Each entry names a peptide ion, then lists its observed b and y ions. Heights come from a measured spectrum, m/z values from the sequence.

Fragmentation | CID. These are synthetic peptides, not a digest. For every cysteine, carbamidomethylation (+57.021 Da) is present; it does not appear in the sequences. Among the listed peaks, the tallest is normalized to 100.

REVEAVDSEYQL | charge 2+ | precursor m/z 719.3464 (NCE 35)
260.160 11 = y2
286.151 2 = b2
385.219 7 = b3
423.224 14 = y3
508.238 14 = b9^2
514.262 14 = b4
552.266 4 = y4
585.299 19 = b5
589.770 29 = b10^2
639.298 16 = y5
653.799 91 = b11^2
684.367 100 = b6
754.325 30 = y6
799.394 29 = b7
853.394 9 = y7
886.427 15 = b8
924.431 6 = y8
1015.469 88 = b9
1053.474 4 = y9
1178.532 46 = b10
1306.591 2 = b11

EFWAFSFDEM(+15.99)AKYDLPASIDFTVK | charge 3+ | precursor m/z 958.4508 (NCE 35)
347.229 1 = y3
405.224 1 = y7^2
463.198 4 = b3
489.269 23 = y9^2
494.297 4 = y4
534.235 6 = b4
545.811 2 = y10^2
603.324 1 = y11^2
609.324 7 = y5
681.303 9 = b5
684.856 2 = y12^2
722.408 7 = y6
748.903 8 = y13^2
753.324 4 = b12^2
768.335 3 = b6
784.422 3 = y14^2
809.440 13 = y7
834.856 3 = b13^2
857.940 2 = y15^2
880.477 11 = y8
892.369 30 = b14^2
915.404 10 = b7
922.461 7 = y16^2
948.911 20 = b15^2
977.530 100 = y9
979.974 17 = y17^2
997.438 2 = b16^2
1030.431 2 = b8
1032.956 3 = b17^2
1053.509 14 = y18^2
1076.472 4 = b18^2
1090.614 11 = y10
1097.025 46 = y19^2
1133.014 3 = b19^2
1159.473 2 = b9
1170.559 40 = y20^2
1190.528 3 = b20^2
1205.641 14 = y11
1264.062 3 = b21^2
1299.117 10 = y22^2
1306.509 3 = b10
1314.586 2 = b22^2
1368.705 4 = y12
1377.546 6 = b11
1505.641 1 = b12
1896.815 5 = b15

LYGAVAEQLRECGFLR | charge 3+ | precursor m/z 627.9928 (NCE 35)
277.155 6 = b2
334.176 2 = b3
405.213 3 = b4
469.237 3 = y7^2
504.282 5 = b5
525.779 2 = y8^2
551.306 1 = b10^2
575.319 1 = b6
589.809 3 = y9^2
654.330 6 = y10^2
689.848 26 = y11^2
739.383 21 = y12^2
774.901 4 = y13^2
803.412 100 = y14^2
884.944 8 = y15^2

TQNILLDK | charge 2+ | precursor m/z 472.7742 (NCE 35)
147.113 4 = y1
230.114 31 = b2
244.658 3 = y4^2
262.140 10 = y2
301.200 1 = y5^2
344.156 7 = b3
358.221 3 = y6^2
375.224 15 = y3
422.250 8 = y7^2
457.241 19 = b4
488.308 21 = y4
570.325 7 = b5
601.392 18 = y5
683.409 5 = b6
715.435 100 = y6
798.436 8 = b7
843.493 2 = y7

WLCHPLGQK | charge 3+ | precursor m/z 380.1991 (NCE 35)
147.113 3 = y1
271.668 100 = y5^2
299.134 3 = b4^2
300.171 10 = b2
332.193 7 = y3
340.198 6 = y6^2
347.660 1 = b5^2
420.213 97 = y7^2
432.713 1 = b7^2
445.277 3 = y4
460.201 2 = b3
476.755 56 = y8^2
496.742 7 = b8^2
542.330 12 = y5
597.260 5 = b4
679.389 3 = y6

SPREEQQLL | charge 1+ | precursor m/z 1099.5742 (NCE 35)
341.193 3 = b3
470.236 10 = b4
599.278 57 = b5
727.337 18 = b6
759.388 2 = y6
855.396 28 = b7
915.489 100 = y7
968.480 49 = b8
1012.542 14 = y8

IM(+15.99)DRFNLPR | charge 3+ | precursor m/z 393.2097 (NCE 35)
175.119 6 = y1
193.132 3 = y3^2
250.153 8 = y4^2
266.631 5 = b4^2
272.172 33 = y2
323.687 5 = y5^2
340.165 63 = b5^2
376.154 4 = b3
385.256 41 = y3
453.729 37 = b7^2
459.251 2 = y7^2
499.299 100 = y4
502.255 3 = b8^2
532.255 34 = b4
646.367 1 = y5
679.323 7 = b5
793.366 8 = b6

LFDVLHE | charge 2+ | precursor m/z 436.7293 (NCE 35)
148.060 1 = y1
261.160 36 = b2
285.119 3 = y2
363.203 4 = b6^2
376.187 8 = b3
380.187 1 = y6^2
398.203 8 = y3
475.255 3 = b4
497.272 9 = y4
588.339 2 = b5
612.299 100 = y5
725.398 4 = b6
759.367 8 = y6

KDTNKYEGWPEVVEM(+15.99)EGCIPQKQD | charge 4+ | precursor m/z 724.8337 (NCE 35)
244.129 3 = b2
262.103 3 = y2
308.158 39 = y5^2
364.701 2 = y6^2
390.198 7 = y3
483.233 3 = b12^3
518.257 1 = y4
561.764 14 = b9^2
587.315 1 = b5
608.282 4 = b15^3
610.291 2 = b10^2
611.266 3 = y10^2
615.310 46 = y5
651.296 11 = b16^3
670.303 10 = b17^3
674.812 6 = b11^2
675.787 8 = y11^2
761.342 30 = b19^3
773.880 20 = b13^2
774.855 6 = y13^2
793.693 2 = b20^3
813.372 1 = y20^3
836.379 16 = b21^3
838.402 9 = b14^2
839.377 8 = y14^2
879.421 37 = b7
885.068 4 = y22^3
887.903 2 = y15^2
888.424 3 = y7
911.919 9 = b15^2
921.763 21 = b23^3
923.411 5 = y23^3
945.446 3 = y8
976.441 6 = b16^2
1004.951 10 = b17^2
1084.967 29 = b18^2
1122.521 2 = b9
1141.509 100 = b19^2
1254.064 5 = b21^2

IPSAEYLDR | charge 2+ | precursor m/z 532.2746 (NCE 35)
175.119 3 = y1
211.144 5 = b2
290.146 2 = y2
403.230 3 = y3
475.733 100 = y8^2
498.256 2 = b5
566.293 7 = y4
695.336 7 = y5
766.373 5 = y6
853.405 21 = y7
889.430 4 = b8
950.458 8 = y8

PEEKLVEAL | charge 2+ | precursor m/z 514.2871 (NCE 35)
203.139 18 = y2
227.103 19 = b2
332.182 9 = y3
348.700 5 = b6^2
356.145 9 = b3
401.239 20 = y7^2
413.221 19 = b7^2
431.250 5 = y4
448.740 100 = b8^2
465.761 4 = y8^2
484.240 10 = b4
544.334 2 = y5
597.324 11 = b5
672.429 7 = y6
696.393 45 = b6
801.472 45 = y7
825.435 36 = b7
896.472 20 = b8
930.514 13 = y8

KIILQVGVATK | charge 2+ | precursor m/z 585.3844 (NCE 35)
242.186 8 = b2
248.160 7 = y2
319.198 11 = y3
355.270 12 = b3
418.266 5 = y4
464.795 1 = y9^2
468.354 13 = b4
475.287 23 = y5
512.332 2 = b10^2
521.337 2 = y10^2
574.356 21 = y6
596.413 4 = b5
695.481 11 = b6
702.414 27 = y7
752.503 4 = b7
815.499 53 = y8
851.571 13 = b8
922.608 11 = b9
928.583 100 = y9
1023.656 10 = b10
1041.667 52 = y10